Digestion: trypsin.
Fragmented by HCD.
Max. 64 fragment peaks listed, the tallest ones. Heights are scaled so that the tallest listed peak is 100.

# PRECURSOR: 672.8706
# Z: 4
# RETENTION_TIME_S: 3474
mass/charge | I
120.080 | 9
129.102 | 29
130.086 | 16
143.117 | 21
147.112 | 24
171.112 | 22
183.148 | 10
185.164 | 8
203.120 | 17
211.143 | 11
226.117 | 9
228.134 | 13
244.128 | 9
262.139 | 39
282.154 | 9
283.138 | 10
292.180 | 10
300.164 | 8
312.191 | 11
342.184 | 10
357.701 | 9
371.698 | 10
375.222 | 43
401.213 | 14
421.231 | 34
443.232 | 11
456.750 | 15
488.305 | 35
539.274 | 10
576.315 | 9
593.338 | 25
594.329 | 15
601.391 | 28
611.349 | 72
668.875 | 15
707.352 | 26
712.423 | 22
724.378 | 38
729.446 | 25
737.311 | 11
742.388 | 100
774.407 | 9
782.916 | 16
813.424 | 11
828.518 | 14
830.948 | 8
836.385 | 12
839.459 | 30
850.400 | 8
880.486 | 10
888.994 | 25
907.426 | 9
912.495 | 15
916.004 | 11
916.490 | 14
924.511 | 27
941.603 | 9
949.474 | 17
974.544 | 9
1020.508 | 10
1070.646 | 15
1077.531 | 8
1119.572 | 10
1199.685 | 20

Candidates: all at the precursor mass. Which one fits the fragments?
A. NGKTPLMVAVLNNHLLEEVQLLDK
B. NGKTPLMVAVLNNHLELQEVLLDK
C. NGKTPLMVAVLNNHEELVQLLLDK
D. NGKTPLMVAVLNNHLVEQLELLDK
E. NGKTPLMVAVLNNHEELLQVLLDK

C, namely NGKTPLMVAVLNNHEELVQLLLDK.

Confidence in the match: confident, 99%
Peak labels:
742.388: b7
611.349: b6
375.222: y3
262.139: y2
724.378: b7-18
488.305: y4
421.231: b8^2
839.459: y14^2
129.102: y1-18
601.391: y5
924.511: y16^2
888.994: y15^2
593.338: b6-18
729.446: y6
147.112: y1
712.423: y6-17
171.112: VA internal
143.117: VA-28 internal
1199.685: y10
782.916: y13^2
130.086: y1-17
456.750: b9^2
1070.646: y9
668.875: y11^2
912.495: b9
828.518: y7
401.213: b4
228.134: LN internal
211.143: PL internal
916.004: y16-17^2
443.232: TPLM internal
312.191: TPL internal
880.486: y15-17^2
342.184: PLM internal
371.698: b7^2
183.148: PL-28 internal
283.138: b3-17
941.603: y8
244.128: y2-18
282.154: b3-18
774.407: y13-17^2
830.948: y14-17^2
300.164: b3